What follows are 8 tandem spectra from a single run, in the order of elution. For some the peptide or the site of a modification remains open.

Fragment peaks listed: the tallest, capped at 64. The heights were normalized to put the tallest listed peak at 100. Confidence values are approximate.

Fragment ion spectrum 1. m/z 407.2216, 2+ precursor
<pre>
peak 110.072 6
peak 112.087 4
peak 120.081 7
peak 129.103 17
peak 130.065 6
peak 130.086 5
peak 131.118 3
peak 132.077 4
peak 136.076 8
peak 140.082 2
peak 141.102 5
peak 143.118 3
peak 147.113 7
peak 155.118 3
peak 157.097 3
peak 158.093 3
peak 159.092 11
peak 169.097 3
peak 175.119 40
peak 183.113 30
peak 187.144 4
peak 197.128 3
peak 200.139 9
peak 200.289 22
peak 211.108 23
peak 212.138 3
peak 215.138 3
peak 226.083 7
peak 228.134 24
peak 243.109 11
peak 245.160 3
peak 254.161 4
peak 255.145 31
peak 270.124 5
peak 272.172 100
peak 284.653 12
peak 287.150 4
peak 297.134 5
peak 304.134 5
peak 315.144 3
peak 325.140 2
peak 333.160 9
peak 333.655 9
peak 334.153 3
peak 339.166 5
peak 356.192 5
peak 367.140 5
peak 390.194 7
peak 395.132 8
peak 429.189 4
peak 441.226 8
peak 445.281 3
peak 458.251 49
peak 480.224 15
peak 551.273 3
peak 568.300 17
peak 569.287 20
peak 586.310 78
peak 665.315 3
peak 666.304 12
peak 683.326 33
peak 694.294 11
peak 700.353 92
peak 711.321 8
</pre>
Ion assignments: nothing assigned
What it could be: not identified

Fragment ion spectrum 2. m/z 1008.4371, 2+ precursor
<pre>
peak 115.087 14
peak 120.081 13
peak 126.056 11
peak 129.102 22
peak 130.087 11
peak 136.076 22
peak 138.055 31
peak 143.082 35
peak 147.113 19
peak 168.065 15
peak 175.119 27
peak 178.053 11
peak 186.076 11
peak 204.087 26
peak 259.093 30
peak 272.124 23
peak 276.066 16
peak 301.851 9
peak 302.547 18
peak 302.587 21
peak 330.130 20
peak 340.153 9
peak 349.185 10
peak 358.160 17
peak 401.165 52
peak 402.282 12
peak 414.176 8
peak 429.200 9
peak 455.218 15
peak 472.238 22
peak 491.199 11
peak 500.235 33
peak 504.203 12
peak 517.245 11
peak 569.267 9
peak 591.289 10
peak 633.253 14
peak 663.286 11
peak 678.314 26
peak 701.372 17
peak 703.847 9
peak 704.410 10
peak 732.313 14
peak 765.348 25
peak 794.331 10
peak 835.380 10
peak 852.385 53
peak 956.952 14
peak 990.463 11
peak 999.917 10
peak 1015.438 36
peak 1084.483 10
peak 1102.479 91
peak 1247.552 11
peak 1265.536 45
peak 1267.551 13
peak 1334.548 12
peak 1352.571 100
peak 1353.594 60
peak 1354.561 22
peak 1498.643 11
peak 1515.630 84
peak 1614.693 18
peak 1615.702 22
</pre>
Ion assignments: 1352.571 -> y12, 1102.479 -> y10, 1515.630 -> y13, 852.385 -> y8, 401.165 -> b4, 1265.536 -> y11, 1015.438 -> y9, 143.082 -> b2, 500.235 -> b5, 259.093 -> internal EE, 175.119 -> y1, 678.314 -> y6, 765.348 -> y7, 272.124 -> b3, 1615.702 -> y14+i, 136.076 -> imm. Y, 472.238 -> a5, 330.130 -> internal AEE, 1614.693 -> y14, 358.160 -> internal EEV, 732.313 -> b7-18, 115.087 -> a2, 1334.548 -> y12-18, 663.286 -> b6, 349.185 -> y3, 591.289 -> y5, 1084.483 -> y10-18, 340.153 -> internal EEV-18, 429.200 -> internal AEEV
What it could be:
#1 AAEEVYSYSYSSSNQSSR with an M+1 precursor, confident, 99%
Modifications: none
Formula: C84H123N23O35
Backbone bonds with an ion: 14 of 17
Residues the ladder does not order: N14-Q15

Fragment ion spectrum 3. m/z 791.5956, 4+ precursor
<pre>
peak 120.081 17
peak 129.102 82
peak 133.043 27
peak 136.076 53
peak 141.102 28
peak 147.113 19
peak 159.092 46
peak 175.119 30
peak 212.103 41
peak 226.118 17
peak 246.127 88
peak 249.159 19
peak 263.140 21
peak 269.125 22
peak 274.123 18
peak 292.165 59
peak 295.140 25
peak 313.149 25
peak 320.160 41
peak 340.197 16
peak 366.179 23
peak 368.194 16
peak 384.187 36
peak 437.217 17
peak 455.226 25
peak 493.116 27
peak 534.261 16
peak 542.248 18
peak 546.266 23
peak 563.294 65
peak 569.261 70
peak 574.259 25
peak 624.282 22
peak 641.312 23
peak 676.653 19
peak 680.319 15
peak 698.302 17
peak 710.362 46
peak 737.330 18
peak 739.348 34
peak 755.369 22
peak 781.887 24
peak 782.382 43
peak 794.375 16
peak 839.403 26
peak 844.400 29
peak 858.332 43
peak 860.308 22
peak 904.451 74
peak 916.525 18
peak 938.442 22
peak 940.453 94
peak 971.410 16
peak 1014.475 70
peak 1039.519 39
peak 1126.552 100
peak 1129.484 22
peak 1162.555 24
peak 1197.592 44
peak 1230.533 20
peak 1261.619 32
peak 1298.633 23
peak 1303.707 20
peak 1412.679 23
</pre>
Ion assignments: 246.127 -> a2, 569.261 -> y4, 1014.475 -> y17^2, 159.092 -> imm. W, 858.332 -> y6, 175.119 -> y1, 844.400 -> y14^2, 133.043 -> a1, 493.116 -> internal C(+57.02)GC(+57.02)D, 641.312 -> b6, 624.282 -> b6-17, 269.125 -> internal GPN, 1129.484 -> y9, 1230.533 -> y10, 676.653 -> y17^3, 737.330 -> y12^2, 542.248 -> b5, 274.123 -> b2, 698.302 -> y5, 971.410 -> y7, 368.194 -> internal GPNV
What it could be:
#1 C(+57.02)IGPNVC(+57.02)GC(+57.02)DPGWTLDKTGTIC(+57.02)EPHC(+57.02)R with an M+3 precursor, confident, 99%
Modifications: carbamidomethylation on C1, carbamidomethylation on C7, carbamidomethylation on C9, carbamidomethylation on C22 and carbamidomethylation on C26
Formula: C129H202N40O43S5
Backbone bonds with an ion: 13 of 26
Residues the ladder does not order: C1-I2, G3-N5, C7-D10, P11-W13, T14-L15, D16-K17, G19-T20, P24-C26

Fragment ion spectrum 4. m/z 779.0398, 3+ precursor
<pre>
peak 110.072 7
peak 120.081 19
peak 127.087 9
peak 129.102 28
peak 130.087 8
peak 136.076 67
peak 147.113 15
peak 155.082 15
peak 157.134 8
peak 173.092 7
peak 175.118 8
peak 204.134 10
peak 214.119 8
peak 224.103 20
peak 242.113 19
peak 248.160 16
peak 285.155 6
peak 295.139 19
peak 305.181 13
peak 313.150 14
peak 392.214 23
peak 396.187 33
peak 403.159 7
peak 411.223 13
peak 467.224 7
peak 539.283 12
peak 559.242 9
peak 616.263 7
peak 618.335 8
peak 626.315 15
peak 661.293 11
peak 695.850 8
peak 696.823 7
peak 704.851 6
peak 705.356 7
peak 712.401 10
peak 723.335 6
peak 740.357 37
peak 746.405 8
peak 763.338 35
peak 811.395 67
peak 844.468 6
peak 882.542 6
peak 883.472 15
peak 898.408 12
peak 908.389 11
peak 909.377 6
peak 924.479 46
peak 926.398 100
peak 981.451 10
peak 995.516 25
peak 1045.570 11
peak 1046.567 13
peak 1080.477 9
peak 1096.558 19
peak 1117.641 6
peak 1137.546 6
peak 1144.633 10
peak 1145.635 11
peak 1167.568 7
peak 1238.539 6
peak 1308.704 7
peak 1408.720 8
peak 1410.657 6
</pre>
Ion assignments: 926.398 -> b10, 811.395 -> y8, 136.076 -> imm. Y, 924.479 -> y9, 740.357 -> y7, 763.338 -> b9, 129.102 -> y1-18, 995.516 -> y10, 392.214 -> y4, 224.103 -> internal PGS-18, 1096.558 -> y11, 242.113 -> internal PGS, 120.081 -> imm. F, 626.315 -> y6, 147.113 -> y1, 155.082 -> internal PG, 313.150 -> b4-17, 305.181 -> y3, 539.283 -> y5, 898.408 -> b20^2, 908.389 -> b10-18, 661.293 -> b15-18^2, 204.134 -> y2, 1080.477 -> b12, 559.242 -> b7, 127.087 -> internal PG-28, 1408.720 -> y15, 695.850 -> y15-18^2, 130.087 -> y1-17, 705.356 -> y15^2+i, 616.263 -> b8, 173.092 -> internal AT, 704.851 -> y15^2, 909.377 -> b10-17, 723.335 -> y7-17, 1238.539 -> b14
What it could be:
#1 KSGGGGDGFYPGSATAIANSFSTGK with an M+1 precursor, confident, 99%
Modifications: none
Formula: C101H152N28O36
Backbone bonds with an ion: 16 of 24
Residues the ladder does not order: K1-D7, P11-G12, S13-A14

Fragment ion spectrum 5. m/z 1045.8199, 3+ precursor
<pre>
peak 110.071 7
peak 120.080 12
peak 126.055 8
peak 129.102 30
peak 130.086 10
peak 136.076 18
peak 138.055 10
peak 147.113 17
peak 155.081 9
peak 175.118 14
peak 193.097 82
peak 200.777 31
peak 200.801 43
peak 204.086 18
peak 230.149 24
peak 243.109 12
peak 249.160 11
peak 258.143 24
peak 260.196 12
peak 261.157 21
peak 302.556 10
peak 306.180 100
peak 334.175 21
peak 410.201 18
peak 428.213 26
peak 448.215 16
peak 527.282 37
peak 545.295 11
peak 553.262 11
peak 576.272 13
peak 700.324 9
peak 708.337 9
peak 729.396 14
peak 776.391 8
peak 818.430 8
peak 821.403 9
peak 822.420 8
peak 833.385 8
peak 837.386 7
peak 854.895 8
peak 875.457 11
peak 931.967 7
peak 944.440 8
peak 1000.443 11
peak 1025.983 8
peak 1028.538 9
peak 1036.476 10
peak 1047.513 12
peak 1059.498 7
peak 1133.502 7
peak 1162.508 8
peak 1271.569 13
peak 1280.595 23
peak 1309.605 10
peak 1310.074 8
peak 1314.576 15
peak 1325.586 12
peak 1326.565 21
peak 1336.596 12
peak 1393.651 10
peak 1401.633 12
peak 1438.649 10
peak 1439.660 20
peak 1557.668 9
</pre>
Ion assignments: 306.180 -> a2, 193.097 -> a1, 129.102 -> y1-18, 428.213 -> internal IAEN, 1280.595 -> y20^2, 261.157 -> y2, 334.175 -> b2, 136.076 -> imm. Y, 147.113 -> y1, 448.215 -> b3, 1314.576 -> y10, 1271.569 -> y20-18^2, 576.272 -> b4, 120.080 -> imm. F, 243.109 -> internal NQ, 1401.633 -> y22^2, 553.262 -> y4, 1000.443 -> y7, 130.086 -> y1-17, 700.324 -> y5, 854.895 -> b13^2, 837.386 -> y6, 110.071 -> imm. H, 1059.498 -> b17-18^2
What it could be:
#1 (+57.02)-YINQPSYYKDHIEIAENYHFYENK, unlikely, 35%
#2 anything else, likely, 65%

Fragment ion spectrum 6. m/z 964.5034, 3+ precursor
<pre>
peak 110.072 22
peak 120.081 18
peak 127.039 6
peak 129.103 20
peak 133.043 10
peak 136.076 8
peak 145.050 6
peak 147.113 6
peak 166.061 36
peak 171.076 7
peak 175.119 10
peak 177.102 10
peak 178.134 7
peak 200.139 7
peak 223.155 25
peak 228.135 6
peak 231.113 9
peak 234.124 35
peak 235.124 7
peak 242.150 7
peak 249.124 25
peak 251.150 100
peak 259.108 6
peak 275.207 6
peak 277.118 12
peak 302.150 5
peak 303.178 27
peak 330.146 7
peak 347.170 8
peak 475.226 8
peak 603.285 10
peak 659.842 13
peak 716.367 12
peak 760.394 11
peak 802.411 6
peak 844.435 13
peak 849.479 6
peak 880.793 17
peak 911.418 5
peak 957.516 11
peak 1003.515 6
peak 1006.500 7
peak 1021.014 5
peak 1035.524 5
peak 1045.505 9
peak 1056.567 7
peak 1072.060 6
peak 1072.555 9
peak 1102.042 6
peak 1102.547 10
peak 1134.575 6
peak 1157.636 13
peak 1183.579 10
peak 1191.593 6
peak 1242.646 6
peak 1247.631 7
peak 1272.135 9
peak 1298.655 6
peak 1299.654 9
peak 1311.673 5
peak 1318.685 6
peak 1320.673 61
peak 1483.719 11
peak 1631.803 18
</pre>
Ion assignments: 251.150 -> b2, 1320.673 -> y22^2, 223.155 -> a2, 110.072 -> imm. H, 129.103 -> y1-18, 120.081 -> imm. F, 1157.636 -> y9, 1299.654 -> b22-18^2, 1072.555 -> y17^2+i, 1272.135 -> y21^2, 136.076 -> imm. Y, 1003.515 -> y16^2, 147.113 -> y1, 1072.060 -> y17^2, 275.207 -> y2, 1311.673 -> y22-18^2
What it could be:
#1 LHPSALEHFETSLRDPAFYQLYKK with an M+1 precursor, probable, 90%
Modifications: none
Formula: C135H200N34O37
Backbone bonds with an ion: 7 of 23
Residues the ladder does not order: L1-H2, S4-E7, F9-D15, P16-Y22

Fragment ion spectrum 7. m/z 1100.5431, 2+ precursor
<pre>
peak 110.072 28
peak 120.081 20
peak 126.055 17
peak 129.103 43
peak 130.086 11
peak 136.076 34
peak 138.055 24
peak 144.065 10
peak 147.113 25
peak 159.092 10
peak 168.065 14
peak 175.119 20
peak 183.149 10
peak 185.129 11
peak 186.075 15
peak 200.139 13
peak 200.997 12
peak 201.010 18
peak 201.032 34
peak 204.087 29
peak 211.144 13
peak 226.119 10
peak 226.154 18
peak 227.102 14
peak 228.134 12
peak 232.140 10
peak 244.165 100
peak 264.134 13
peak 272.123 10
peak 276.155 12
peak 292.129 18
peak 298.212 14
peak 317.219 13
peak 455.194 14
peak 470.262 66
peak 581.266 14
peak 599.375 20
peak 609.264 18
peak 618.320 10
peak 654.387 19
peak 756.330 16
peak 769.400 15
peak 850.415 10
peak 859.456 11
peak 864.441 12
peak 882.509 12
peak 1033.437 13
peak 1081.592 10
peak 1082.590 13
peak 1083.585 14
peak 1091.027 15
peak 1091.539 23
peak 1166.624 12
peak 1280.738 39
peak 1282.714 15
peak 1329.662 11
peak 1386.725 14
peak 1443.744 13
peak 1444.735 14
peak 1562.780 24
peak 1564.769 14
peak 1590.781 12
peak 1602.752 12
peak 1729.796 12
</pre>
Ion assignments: 244.165 -> y2, 470.262 -> y4, 129.103 -> y1-18, 136.076 -> imm. Y, 110.072 -> imm. H, 147.113 -> y1, 1091.539 -> precursor-17^2, 120.081 -> imm. F, 654.387 -> y6, 226.154 -> y2-18, 609.264 -> b6, 756.330 -> b7, 1091.027 -> precursor-18^2, 769.400 -> y7, 227.102 -> internal PE, 581.266 -> a6, 1443.744 -> y13, 200.139 -> internal NL-28, 211.144 -> internal LP, 1033.437 -> b9, 228.134 -> internal NL, 882.509 -> y8, 1729.796 -> b16, 864.441 -> y15^2, 1166.624 -> y11, 130.086 -> y1-17, 185.129 -> internal AL, 183.149 -> internal LP-28, 272.123 -> b3
What it could be:
#1 EAAEAHFNYGNLIDALPEPK with an M+1 precursor, confident, 99%
Modifications: none
Formula: C99H147N25O32
Backbone bonds with an ion: 11 of 19
Residues the ladder does not order: E1-A3, E4-A5, N8-Y9, G10-L12, A15-L16, P17-E18

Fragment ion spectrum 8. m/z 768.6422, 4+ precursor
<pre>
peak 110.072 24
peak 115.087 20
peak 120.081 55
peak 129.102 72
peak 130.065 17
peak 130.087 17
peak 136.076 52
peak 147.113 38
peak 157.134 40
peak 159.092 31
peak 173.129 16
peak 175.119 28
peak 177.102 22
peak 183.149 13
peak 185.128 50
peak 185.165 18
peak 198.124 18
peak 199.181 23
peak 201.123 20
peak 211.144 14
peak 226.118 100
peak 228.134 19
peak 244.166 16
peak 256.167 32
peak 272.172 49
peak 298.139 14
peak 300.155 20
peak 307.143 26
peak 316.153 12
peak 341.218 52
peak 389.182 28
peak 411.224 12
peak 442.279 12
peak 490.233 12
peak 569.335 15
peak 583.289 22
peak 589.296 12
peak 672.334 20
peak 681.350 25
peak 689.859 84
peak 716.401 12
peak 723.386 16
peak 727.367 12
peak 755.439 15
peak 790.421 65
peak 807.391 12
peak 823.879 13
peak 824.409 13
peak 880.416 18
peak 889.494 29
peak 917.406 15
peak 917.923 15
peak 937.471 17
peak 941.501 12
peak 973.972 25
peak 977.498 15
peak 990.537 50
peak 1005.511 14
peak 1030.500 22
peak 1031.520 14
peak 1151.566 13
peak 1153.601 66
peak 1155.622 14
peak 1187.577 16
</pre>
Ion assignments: 129.102 -> y1-18, 136.076 -> imm. Y, 185.128 -> b2, 157.134 -> a2, 147.113 -> y1, 256.167 -> b3, 973.972 -> y16^2, 110.072 -> imm. H, 1030.500 -> y17^2, 130.087 -> y1-17, 917.406 -> y15^2, 755.439 -> y6-18, 1151.566 -> y19^2
What it could be:
#1 IAALESLANQLIENEHYASDDIDNKRK with an M+1 precursor, probable, 90%
Modifications: none
Formula: C131H212N38O47
Backbone bonds with an ion: 7 of 26
Residues the ladder does not order: I1-A2, L4-A8, N9-Q10, E13-R26

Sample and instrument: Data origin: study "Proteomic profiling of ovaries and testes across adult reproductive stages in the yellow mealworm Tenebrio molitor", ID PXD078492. Organism of origin: Tenebrio molitor. Sample conditions: material: ovary; time: 1 days post-eclosion. The digestion used trypsin. The spectra come from Q Exactive HF, and fragmentation was by HCD.